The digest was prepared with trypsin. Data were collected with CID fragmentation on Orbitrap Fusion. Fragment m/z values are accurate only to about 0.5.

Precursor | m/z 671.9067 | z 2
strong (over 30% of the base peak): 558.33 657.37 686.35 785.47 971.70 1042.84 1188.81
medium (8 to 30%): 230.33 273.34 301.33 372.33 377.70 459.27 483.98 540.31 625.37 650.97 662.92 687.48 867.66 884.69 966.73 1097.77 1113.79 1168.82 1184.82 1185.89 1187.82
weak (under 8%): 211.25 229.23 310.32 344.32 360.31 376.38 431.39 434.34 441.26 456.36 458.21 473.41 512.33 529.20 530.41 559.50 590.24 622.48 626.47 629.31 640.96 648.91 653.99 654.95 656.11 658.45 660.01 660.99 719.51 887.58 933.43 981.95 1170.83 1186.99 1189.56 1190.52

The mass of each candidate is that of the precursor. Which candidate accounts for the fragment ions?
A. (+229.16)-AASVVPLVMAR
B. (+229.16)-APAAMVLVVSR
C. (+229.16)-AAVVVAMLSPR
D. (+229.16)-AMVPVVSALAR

A

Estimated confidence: very high, 99%
Identified fragments: y2-NH3 = 229.23 | a1 = 273.34 | b1 = 301.33 | a2 = 344.32 | y3-NH3 = 360.31 | b2 = 372.33 | a3 = 431.39 | b3-H2O = 441.26 | b3 or y4-NH3 = 459.27 | a4 = 530.41 | b4-H2O = 540.31 | b4 = 558.33 | b4 isotope = 559.50 | b5 = 657.37 | b5 isotope = 658.45 | prec-H2O++ = 662.92 | y6 = 686.35 | y6 isotope = 687.48 | y7 = 785.47 | b7 = 867.66 | y8 = 884.69 | b8 = 966.73 | y9 = 971.70 | y10 = 1042.84 | b9 = 1097.77 | b10 = 1168.82